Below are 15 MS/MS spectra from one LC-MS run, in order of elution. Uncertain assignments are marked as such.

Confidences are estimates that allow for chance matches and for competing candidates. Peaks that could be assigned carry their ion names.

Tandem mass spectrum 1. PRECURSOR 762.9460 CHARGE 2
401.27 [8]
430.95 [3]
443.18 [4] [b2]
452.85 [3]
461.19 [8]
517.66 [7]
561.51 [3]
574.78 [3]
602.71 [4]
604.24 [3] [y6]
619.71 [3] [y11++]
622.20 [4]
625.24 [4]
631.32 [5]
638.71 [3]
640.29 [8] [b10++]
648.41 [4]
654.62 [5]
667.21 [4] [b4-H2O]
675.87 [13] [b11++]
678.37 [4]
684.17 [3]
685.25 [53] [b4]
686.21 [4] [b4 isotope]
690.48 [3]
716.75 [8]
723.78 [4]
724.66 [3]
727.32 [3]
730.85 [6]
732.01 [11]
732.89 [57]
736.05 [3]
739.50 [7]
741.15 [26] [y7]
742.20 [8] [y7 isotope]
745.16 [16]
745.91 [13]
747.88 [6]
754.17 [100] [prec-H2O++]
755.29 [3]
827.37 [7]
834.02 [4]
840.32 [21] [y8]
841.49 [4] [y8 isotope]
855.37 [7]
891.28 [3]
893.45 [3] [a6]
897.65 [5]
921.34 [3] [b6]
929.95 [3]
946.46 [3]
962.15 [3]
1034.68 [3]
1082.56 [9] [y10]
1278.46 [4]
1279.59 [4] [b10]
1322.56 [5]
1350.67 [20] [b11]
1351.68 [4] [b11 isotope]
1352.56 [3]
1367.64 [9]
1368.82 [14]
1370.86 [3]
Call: [TMT6plex]-GRLEVHLSTGAR [99%]
Share of listed intensity explained: 50%
Backbone bonds with an ion: 7 of 11
Species: Homo sapiens

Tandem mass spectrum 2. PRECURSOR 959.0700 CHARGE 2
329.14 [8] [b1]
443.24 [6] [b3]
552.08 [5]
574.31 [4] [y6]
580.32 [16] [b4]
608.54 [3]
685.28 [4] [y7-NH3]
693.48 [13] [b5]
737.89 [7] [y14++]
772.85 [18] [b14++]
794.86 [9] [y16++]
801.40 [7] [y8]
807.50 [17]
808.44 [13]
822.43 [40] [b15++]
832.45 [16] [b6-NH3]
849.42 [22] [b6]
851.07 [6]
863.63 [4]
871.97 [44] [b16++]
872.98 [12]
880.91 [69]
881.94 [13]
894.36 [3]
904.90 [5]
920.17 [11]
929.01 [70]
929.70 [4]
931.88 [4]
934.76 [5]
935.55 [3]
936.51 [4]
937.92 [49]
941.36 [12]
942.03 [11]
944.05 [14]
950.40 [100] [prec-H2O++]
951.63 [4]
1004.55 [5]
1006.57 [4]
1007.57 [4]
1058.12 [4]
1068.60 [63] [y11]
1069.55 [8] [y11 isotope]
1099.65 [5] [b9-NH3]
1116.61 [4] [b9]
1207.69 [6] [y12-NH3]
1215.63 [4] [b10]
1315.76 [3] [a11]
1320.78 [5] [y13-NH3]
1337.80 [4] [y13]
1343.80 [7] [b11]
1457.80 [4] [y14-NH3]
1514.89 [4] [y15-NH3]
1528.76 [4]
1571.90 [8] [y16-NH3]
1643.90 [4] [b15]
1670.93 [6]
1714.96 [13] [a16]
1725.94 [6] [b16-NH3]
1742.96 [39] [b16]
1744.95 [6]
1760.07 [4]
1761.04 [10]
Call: [TMT6plex]-VGGHLRPGIVQSGGVVR [99%]
Share of listed intensity explained: 56%
Backbone bonds with an ion: 11 of 16
Species: Homo sapiens

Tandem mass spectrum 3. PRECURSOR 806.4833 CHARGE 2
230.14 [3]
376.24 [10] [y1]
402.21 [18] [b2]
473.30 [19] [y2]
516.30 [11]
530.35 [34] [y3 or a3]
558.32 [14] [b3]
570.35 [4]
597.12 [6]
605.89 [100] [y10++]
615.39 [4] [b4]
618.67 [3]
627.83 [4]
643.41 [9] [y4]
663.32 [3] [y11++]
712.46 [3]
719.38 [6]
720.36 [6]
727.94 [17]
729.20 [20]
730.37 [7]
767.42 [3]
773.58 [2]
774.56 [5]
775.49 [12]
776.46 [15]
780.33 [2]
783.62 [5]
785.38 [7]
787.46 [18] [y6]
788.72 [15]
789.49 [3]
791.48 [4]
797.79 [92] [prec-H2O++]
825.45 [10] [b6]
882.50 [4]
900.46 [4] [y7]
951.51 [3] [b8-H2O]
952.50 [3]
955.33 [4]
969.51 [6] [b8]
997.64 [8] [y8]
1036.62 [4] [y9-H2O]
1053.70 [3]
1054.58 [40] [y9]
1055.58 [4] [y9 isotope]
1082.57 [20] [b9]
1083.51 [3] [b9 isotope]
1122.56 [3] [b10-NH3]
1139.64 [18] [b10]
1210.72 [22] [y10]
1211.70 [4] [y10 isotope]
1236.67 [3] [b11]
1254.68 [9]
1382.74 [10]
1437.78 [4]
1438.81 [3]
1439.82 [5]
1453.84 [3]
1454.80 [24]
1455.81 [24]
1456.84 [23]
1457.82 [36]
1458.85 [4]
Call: [TMT6plex]-GDRGPIGSIGPK[TMT6plex] [99%]
Share of listed intensity explained: 60%
Backbone bonds with an ion: 10 of 11
Species: Homo sapiens

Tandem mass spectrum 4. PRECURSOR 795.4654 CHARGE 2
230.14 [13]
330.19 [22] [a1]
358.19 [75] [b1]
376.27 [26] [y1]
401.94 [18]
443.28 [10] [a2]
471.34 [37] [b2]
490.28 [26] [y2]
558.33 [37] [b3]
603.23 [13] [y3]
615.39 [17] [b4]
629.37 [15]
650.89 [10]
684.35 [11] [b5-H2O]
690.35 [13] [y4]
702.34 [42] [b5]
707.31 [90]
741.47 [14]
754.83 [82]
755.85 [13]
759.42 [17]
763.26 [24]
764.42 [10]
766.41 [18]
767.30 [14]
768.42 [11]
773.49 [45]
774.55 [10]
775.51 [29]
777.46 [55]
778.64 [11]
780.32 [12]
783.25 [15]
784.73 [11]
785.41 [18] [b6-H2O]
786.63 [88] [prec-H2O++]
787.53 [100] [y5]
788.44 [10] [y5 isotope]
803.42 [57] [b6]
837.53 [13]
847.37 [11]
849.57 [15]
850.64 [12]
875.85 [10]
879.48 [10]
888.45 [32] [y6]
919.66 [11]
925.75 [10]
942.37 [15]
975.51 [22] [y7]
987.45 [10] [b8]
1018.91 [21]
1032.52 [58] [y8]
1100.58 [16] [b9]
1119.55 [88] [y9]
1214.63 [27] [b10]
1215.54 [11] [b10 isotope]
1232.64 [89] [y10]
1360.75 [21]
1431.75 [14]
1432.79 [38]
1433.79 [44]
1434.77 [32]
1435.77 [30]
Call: [TMT6plex]-QLSGSTPSLNK[TMT6plex] [99%]
Share of listed intensity explained: 53%
Backbone bonds with an ion: 10 of 10
Species: Homo sapiens

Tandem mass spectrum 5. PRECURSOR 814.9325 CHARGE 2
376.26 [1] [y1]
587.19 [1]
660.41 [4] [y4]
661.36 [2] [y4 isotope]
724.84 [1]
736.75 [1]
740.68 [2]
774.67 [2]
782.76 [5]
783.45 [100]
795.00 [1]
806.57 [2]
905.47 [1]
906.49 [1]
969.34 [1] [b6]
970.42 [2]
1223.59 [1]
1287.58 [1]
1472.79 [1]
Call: [TMT6plex]-LFC[Carbamidomethyl]M[Oxidation]GDVNAK[TMT6plex] [60%]

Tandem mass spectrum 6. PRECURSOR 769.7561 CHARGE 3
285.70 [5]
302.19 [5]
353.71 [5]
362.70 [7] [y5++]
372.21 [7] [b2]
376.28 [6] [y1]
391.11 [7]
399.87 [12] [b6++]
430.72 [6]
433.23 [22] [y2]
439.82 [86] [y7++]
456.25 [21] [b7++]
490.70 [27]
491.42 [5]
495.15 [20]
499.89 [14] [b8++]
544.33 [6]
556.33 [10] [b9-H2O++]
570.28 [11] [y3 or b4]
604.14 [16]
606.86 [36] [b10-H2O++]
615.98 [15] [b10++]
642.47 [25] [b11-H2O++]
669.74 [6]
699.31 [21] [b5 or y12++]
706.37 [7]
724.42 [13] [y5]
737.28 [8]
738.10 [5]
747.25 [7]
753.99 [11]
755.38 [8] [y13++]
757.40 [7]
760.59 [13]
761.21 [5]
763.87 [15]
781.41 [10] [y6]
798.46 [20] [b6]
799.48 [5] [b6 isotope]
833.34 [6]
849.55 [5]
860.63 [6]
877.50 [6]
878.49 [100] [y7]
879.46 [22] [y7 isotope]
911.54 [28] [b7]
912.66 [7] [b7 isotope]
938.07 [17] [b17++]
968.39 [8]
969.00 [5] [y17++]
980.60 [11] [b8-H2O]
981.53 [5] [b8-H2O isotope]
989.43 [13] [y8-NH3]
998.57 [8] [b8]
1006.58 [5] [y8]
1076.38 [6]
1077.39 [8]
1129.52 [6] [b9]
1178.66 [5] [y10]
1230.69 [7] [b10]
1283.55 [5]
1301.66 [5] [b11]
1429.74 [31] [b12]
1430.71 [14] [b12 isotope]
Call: [TMT6plex]-AAPTEVLSMTAQPGPGHGK[TMT6plex] [99%]
Share of listed intensity explained: 73%
Backbone bonds with an ion: 12 of 18
Species: Homo sapiens

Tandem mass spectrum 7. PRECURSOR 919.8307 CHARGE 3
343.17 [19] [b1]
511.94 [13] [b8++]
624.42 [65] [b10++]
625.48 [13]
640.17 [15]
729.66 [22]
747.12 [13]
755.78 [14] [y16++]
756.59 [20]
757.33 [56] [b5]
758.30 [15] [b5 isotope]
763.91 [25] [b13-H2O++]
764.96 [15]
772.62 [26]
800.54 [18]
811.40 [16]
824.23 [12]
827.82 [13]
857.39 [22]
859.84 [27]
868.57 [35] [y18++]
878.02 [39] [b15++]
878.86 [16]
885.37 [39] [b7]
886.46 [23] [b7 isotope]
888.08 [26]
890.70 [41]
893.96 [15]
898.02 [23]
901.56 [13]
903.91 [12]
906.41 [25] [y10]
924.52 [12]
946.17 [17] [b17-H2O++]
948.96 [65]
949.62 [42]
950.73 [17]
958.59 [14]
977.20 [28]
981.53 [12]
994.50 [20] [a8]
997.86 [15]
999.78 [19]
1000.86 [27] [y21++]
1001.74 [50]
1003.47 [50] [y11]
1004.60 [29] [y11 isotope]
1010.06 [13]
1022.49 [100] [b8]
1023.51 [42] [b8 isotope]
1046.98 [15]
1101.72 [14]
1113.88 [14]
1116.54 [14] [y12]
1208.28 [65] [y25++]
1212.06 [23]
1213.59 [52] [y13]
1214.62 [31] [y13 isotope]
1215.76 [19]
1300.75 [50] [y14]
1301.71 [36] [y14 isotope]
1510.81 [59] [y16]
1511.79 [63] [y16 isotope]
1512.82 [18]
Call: [TMT6plex]-LPTTDGAHPQPISPIPGGVSSSGLSR [90%]
Share of listed intensity explained: 57%
Backbone bonds with an ion: 10 of 25
Species: Homo sapiens

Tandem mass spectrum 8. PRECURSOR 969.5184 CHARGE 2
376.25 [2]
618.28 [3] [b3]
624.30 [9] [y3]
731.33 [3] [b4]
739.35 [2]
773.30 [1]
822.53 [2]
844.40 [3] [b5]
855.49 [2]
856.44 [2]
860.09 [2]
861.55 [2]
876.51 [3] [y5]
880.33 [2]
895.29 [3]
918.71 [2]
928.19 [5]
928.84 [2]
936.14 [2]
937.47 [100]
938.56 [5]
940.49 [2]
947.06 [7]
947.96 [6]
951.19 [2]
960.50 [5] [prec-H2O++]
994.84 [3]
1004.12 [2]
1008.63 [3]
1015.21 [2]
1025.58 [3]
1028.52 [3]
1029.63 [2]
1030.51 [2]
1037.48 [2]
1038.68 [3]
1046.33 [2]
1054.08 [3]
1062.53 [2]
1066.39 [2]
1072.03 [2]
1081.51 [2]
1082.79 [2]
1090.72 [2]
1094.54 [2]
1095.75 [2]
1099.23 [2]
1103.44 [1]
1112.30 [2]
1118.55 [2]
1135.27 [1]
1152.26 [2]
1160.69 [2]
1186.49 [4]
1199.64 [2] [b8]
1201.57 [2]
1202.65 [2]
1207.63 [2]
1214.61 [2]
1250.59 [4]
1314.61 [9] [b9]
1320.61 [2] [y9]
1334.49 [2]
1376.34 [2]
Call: [TMT6plex]-MQELLM[Oxidation]AHDFTK[TMT6plex] [99%]
Share of listed intensity explained: 15%
Backbone bonds with an ion: 6 of 11
Species: Homo sapiens

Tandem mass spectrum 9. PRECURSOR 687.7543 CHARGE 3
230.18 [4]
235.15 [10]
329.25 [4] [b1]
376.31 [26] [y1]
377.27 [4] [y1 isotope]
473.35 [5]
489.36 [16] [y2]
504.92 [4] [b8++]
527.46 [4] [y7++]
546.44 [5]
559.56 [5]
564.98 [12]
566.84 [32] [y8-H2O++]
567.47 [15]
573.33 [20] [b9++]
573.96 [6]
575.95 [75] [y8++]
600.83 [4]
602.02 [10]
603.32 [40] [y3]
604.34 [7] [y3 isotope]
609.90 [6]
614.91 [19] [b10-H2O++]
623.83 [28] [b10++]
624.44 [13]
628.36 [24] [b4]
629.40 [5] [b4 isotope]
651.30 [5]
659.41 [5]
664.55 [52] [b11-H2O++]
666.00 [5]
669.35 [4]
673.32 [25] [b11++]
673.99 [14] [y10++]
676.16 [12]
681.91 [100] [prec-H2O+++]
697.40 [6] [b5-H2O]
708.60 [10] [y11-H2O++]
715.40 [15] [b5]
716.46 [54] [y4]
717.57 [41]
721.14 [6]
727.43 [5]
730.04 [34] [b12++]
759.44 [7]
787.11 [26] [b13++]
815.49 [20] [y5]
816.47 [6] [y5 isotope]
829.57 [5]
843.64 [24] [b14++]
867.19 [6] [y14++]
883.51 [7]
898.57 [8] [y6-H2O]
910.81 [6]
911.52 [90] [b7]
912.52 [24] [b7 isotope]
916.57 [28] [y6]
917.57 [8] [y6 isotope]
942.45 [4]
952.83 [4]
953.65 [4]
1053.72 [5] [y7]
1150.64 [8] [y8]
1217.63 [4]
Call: [TMT6plex]-VLGESPVPHTVLNLK[TMT6plex] [99%]
Share of listed intensity explained: 80%
Backbone bonds with an ion: 11 of 14
Species: Homo sapiens

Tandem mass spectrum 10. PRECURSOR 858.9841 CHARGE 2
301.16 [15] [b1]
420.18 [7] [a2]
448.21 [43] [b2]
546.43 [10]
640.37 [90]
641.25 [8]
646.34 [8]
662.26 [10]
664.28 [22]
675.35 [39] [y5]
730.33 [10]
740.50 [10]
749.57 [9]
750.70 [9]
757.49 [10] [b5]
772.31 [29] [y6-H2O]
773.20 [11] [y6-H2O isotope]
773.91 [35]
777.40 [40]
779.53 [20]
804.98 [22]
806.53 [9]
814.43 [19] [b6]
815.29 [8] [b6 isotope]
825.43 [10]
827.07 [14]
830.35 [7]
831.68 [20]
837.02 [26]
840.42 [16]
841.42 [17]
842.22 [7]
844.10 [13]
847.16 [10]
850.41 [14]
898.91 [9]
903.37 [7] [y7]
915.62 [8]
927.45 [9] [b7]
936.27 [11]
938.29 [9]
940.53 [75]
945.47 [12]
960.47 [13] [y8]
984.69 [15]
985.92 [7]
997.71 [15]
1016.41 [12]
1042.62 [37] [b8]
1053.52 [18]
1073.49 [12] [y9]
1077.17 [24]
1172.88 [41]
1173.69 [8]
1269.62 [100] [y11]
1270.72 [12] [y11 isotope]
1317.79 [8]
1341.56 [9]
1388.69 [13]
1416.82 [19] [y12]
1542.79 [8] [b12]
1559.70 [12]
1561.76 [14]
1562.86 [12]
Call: [TMT6plex]-AFPVLGIDYTHVR [99%]
Share of listed intensity explained: 33%
Backbone bonds with an ion: 8 of 12
Species: Homo sapiens

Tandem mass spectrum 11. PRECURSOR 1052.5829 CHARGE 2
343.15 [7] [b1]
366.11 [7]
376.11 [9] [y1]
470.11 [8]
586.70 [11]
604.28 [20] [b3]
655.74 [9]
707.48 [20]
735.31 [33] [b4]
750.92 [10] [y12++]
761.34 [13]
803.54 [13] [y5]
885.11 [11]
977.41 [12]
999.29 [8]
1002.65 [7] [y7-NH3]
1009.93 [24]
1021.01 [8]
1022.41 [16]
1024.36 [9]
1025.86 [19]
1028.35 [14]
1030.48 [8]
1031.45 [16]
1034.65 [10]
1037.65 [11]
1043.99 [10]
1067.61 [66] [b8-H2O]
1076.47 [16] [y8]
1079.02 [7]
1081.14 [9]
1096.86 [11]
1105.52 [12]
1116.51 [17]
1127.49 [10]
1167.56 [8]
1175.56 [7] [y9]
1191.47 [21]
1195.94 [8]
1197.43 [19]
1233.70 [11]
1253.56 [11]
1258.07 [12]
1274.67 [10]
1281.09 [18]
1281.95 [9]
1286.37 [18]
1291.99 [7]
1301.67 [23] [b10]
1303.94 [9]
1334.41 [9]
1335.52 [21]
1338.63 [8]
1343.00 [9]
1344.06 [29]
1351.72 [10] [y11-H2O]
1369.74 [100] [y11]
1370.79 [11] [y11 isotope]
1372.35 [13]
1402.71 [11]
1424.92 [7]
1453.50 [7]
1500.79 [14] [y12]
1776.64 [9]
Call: [TMT6plex]-LC[Carbamidomethyl]TMPPVGTDLNTVK[TMT6plex] [99%]
Share of listed intensity explained: 37%
Backbone bonds with an ion: 7 of 14
Species: Homo sapiens

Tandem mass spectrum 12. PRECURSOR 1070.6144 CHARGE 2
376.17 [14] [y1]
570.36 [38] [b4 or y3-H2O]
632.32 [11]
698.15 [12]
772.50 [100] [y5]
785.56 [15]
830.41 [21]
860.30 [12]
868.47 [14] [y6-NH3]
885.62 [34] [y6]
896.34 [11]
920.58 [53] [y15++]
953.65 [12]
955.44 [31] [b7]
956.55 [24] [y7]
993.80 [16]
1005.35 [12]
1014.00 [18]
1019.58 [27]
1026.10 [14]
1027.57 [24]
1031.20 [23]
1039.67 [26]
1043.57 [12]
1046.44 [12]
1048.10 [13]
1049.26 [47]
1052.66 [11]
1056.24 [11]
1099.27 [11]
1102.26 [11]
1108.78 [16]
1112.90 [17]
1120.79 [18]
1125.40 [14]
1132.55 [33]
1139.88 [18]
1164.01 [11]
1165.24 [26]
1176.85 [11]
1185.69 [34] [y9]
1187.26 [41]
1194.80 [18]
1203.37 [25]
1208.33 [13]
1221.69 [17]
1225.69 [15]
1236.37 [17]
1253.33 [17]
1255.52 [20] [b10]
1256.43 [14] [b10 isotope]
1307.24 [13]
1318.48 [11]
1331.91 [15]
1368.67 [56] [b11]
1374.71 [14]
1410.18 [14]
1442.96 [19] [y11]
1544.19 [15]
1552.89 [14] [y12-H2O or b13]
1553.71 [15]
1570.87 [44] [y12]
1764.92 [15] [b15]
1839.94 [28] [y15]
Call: [TMT6plex]-APGDQAWTQALPSVIK[TMT6plex] [99%]
Share of listed intensity explained: 41%
Backbone bonds with an ion: 8 of 15
Species: Homo sapiens

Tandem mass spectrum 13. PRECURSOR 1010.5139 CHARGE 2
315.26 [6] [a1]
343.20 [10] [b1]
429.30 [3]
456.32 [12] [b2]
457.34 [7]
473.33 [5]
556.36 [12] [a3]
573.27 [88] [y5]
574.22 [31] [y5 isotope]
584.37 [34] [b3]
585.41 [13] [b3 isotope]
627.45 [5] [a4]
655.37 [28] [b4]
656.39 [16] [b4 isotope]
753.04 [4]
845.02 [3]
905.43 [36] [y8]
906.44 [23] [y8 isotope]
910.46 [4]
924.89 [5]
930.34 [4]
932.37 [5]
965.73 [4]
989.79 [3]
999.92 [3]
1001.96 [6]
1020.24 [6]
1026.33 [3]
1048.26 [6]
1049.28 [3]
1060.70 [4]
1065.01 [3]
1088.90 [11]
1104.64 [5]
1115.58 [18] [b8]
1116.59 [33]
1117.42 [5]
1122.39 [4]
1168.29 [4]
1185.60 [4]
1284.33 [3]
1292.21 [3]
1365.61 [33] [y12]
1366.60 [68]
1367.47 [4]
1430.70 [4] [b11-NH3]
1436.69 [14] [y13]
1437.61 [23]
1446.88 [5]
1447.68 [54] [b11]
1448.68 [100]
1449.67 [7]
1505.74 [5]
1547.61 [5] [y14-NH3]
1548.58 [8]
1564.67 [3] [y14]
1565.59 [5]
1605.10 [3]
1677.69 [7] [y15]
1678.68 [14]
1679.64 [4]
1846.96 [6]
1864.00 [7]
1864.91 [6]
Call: [TMT6plex]-LLQAPFTDC[Carbamidomethyl]GDGPMLR [90%]
Share of listed intensity explained: 52%
Backbone bonds with an ion: 6 of 15
Species: Homo sapiens

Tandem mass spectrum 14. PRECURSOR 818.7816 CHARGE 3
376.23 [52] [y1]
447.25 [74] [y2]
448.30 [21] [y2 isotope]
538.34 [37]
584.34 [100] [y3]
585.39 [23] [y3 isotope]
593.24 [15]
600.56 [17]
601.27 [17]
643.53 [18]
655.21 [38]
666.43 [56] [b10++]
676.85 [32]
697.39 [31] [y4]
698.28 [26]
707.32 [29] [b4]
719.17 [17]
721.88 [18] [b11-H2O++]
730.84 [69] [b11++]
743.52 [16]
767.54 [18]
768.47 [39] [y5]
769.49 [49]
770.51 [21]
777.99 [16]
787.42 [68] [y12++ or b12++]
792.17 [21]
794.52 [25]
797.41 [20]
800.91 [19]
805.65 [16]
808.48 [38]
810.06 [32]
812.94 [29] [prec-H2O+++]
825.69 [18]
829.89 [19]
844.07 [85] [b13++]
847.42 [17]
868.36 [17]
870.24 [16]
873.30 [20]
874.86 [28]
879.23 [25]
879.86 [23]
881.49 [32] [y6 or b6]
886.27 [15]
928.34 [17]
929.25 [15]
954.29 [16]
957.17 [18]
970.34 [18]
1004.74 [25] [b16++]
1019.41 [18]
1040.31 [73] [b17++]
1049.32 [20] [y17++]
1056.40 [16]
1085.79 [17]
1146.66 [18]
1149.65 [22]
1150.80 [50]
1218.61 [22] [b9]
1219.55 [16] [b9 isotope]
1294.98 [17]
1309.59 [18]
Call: [TMT6plex]-QSFDSSSSYLELLALHAK[TMT6plex] [99%]
Share of listed intensity explained: 48%
Backbone bonds with an ion: 10 of 17
Species: Homo sapiens

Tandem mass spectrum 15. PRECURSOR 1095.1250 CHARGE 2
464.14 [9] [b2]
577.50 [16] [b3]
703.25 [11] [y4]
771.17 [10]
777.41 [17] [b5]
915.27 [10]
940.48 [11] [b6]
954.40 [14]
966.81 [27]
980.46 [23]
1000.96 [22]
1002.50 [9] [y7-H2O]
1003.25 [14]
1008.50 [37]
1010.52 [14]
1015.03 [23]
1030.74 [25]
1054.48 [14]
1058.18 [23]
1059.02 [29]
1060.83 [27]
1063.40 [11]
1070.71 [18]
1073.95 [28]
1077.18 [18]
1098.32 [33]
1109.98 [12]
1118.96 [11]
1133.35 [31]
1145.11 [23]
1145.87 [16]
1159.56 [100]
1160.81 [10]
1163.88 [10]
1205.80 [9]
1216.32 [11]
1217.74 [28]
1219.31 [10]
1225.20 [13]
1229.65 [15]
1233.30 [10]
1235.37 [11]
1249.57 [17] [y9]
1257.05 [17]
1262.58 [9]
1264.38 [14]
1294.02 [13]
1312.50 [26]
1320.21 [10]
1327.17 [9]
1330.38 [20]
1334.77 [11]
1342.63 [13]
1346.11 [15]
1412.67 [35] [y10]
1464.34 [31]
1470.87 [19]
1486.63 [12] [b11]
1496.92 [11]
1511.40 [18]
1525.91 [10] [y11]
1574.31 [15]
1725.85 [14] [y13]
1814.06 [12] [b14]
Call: [TMT6plex]-YALSLYTQTTDTLIK[TMT6plex] [90%]
Share of listed intensity explained: 15%
Backbone bonds with an ion: 7 of 14
Species: Homo sapiens

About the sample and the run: Species sampled: Homo sapiens. The proteins had been digested by trypsin. Tandem mass spectra were obtained on Orbitrap Fusion by means of CID fragmentation. Fragment m/z values are accurate only to about 0.5.